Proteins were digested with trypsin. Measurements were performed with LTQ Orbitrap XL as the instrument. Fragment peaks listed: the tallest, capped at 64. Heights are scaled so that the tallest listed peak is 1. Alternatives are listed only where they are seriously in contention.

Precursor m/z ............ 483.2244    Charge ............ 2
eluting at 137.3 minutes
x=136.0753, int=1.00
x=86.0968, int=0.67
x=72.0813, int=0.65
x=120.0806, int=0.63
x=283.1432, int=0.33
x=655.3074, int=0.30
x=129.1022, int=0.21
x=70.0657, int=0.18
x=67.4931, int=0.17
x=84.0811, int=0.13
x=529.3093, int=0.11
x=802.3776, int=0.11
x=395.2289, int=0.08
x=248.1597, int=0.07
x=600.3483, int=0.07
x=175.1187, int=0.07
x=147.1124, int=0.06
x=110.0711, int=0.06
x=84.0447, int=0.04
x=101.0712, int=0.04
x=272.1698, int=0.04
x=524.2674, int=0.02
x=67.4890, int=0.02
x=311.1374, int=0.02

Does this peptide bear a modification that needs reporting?
No modifications to list.

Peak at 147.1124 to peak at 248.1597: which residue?
The interval measures 101.0473 and matches threonine (T), residue mass 101.0477.

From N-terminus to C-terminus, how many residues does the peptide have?
7 residues.

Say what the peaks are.
84.0447: immonium E-H2O; 84.0811: immonium K-NH3; 120.0806: immonium F; 129.1022: y1-H2O; 136.0753: immonium Y; 147.1124: y1; 248.1597: y2; 283.1432: a2; 311.1374: b2; 395.2289: y3; 524.2674: y4; 655.3074: y5; 802.3776: y6

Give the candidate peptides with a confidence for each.
YFMEFTK [99%]

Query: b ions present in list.
b2.